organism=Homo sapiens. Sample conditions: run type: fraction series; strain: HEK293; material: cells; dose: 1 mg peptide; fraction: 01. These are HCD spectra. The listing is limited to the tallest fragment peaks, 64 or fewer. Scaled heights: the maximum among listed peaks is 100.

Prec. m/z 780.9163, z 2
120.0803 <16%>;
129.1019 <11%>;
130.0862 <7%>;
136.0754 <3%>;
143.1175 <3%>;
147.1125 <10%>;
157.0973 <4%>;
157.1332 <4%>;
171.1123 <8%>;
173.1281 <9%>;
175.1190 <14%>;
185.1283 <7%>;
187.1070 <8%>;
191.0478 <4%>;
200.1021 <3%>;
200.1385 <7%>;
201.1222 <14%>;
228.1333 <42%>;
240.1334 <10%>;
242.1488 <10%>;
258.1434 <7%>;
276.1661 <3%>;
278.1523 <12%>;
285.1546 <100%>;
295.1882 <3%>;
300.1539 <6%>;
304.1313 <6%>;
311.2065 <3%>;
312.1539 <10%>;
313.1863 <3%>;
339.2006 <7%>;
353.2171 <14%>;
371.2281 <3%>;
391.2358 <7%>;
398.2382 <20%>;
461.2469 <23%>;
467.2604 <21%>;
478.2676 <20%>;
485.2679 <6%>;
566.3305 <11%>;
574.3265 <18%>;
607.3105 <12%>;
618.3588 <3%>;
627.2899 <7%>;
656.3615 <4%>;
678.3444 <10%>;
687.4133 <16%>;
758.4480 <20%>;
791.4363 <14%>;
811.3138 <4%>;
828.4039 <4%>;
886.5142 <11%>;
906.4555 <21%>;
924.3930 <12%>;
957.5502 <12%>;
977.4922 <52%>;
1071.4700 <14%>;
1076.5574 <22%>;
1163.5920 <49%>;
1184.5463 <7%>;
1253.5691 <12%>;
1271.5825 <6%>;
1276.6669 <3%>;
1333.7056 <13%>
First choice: [Carbamyl]-AIGLSVADLAESIMK (prob. 0.99)
Mods: carbamylation on the N-terminus
Formula: C67H117N17O23S
Intensity explained: 67%
Source protein: L-lactate dehydrogenase A chain (LDHA, P00338)
Location: 251-265
Organism: Homo sapiens
Ions assigned: y1-H2O 129.1019; y1-NH3 130.0862; internal IG-CO 143.1175; y1 147.1125; internal LA-CO 157.1332; internal IG 171.1123; internal LS-CO 173.1281; internal LA 185.1283; internal SV 187.1070; a2 200.1385; internal LS 201.1222; b2 228.1333; internal GLS-H2O 240.1334; internal GLS 258.1434; y2 278.1523; b3 285.1546; internal ADL 300.1539; internal IGLS 371.2281; y3 391.2358; b4 398.2382; b5-H2O 467.2604; y4 478.2676; b5 485.2679; b6-H2O 566.3305; y5 607.3105; y6 678.3444; y7 791.4363; y8 906.4555; y9 977.4922; y10 1076.5574; y11 1163.5920; y12 1276.6669; y13 1333.7056